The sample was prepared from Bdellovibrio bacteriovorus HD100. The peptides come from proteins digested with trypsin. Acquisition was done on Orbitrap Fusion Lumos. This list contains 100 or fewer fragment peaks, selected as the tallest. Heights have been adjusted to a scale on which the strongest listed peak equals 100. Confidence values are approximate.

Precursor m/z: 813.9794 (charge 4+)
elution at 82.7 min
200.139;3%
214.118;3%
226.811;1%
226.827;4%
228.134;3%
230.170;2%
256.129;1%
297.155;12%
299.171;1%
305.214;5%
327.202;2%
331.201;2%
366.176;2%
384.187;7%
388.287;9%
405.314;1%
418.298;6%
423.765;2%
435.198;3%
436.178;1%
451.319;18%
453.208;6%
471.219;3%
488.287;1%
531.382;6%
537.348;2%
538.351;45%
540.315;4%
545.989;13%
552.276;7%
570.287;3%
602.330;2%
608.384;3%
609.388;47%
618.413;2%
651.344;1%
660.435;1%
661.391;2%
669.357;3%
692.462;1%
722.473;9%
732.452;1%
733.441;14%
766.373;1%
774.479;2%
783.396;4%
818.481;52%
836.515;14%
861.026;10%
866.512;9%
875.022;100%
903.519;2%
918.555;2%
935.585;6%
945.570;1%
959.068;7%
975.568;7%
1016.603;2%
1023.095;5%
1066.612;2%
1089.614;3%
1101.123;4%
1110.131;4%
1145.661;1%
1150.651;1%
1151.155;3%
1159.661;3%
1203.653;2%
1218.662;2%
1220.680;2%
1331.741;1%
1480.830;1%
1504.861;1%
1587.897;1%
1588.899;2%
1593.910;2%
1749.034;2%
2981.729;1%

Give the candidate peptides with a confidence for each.
[TMTpro]-LISDLENNK[TMTpro]IPAQSSVVNLASK[TMTpro]
Est. probability: 99%
Runners-up: none

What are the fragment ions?
451.319 y1+ +K[TMTpro] | 538.351 y2+ +S | 609.388 y3+ +A | 722.473 y4+ +L | 836.515 y5+ +N | 935.585 y6+ +V | 1504.861 y12+ | 418.298 b1+ +[TMTpro]-L | 531.382 b2+ +I | 618.413 b3+ +S | 733.441 b4+ +D | 975.568 b6+ +LE | 1089.614 b7+ +N | 1203.653 b8+ +N | 818.481 b9++ +K[TMTpro] | 1749.034 b10+ +I | 875.022 b10++ | 959.068 b12++ +PA | 1023.095 b13++ +Q | 1066.612 b14++ +S | 1110.131 b15++ +S | 1159.661 b16++ +V | 918.555 y6-NH3+ | 866.512 b10-NH3++ | 1101.123 b15-H2O++ | 1150.651 b16-H2O++ | 1151.155 b16-NH3++ | 200.139 internal NL-CO | 214.118 internal VN | 228.134 internal NL | 297.155 internal PAQ | 299.171 internal NLA | 327.202 internal VNL | 384.187 internal PAQS | 471.219 internal LENN | 570.287 internal PAQSSV | 660.435 internal NK[TMTpro]I | 661.391 internal NNK[TMTpro] | 774.479 internal NNK[TMTpro]I | 305.214 whole tag

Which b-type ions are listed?
b1, b2, b3, b4, b6, b7, b8, b9, b10, b12, b13, b14, b15 and b16.

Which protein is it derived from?
Uncharacterized protein (Bd2212, Q6ML11), residues 617 to 638.